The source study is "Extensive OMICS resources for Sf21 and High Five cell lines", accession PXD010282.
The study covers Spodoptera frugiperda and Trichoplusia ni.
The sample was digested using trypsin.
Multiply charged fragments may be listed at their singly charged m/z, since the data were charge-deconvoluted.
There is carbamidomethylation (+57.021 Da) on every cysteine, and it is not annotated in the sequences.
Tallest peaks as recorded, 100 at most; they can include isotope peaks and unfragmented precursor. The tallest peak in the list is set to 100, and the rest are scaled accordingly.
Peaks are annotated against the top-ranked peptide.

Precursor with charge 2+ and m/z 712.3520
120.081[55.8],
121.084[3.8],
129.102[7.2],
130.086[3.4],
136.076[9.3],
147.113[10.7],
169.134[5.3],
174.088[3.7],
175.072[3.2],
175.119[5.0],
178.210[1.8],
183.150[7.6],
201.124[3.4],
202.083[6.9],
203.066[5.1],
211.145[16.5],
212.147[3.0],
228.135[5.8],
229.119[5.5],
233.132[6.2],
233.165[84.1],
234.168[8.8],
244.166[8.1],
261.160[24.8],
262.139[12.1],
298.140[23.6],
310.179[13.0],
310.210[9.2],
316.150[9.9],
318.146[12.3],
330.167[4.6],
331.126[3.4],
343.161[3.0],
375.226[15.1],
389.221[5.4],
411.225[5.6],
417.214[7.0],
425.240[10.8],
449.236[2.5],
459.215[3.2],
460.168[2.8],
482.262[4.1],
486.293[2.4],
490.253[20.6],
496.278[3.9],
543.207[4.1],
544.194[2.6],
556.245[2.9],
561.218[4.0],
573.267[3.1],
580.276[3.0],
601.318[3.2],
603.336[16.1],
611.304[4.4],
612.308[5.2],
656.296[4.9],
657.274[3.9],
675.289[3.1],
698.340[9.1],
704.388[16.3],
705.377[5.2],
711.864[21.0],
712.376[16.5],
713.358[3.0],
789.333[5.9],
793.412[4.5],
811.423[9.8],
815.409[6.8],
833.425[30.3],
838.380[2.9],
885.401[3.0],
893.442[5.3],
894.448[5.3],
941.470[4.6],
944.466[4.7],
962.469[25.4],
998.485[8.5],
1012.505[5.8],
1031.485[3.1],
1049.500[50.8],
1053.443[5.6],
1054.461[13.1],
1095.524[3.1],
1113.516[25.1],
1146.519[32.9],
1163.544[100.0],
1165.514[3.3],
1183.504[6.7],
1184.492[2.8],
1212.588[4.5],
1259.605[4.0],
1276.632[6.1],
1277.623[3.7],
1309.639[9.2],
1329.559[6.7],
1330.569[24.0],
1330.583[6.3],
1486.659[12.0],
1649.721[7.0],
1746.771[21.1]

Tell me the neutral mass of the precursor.
With 1.00728 as the proton mass, (m/z − 1.00728) × 2 = 1422.689 Da.

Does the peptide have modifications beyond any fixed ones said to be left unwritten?
No modification to report.

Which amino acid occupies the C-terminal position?
Lysine, K.

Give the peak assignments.
120.081 immonium F; 121.084 immonium F+i; 129.102 y1-H2O; 130.086 y1-NH3; 147.113 y1; 174.088 int NS-CO; 201.124 int LD-CO; 202.083 int NS; 228.135 int LN; 229.119 int LD; 233.165 a2; 234.168 a2+i; 261.160 b2; 262.139 y2; 330.167 int TLD; 331.126 int NSE; 375.226 y3; 417.214 y7(2+); 460.168 int NSEE; 490.253 y4; 573.267 b5-H2O; 603.336 y5; 704.388 y6; 815.409 y7-H2O; 833.425 y7; 944.466 y8-H2O; 962.469 y8; 1049.500 y9; 1146.519 y10-NH3; 1163.544 y10; 1259.605 y11-NH3; 1276.632 y11

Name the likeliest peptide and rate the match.
FLNSEETLDLDK
Confidence: 99%

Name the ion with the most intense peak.
Assignment for m/z 1163.544: y10, i.e. the last 10 residues (NSEETLDLDK), charge 1+.

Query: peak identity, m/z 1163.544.
m/z 1163.544 corresponds to y10, i.e. the last 10 residues (NSEETLDLDK), charge 1+.

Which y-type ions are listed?
y1, y2, y3, y4, y5, y6, y7, y8, y9, y10 and y11.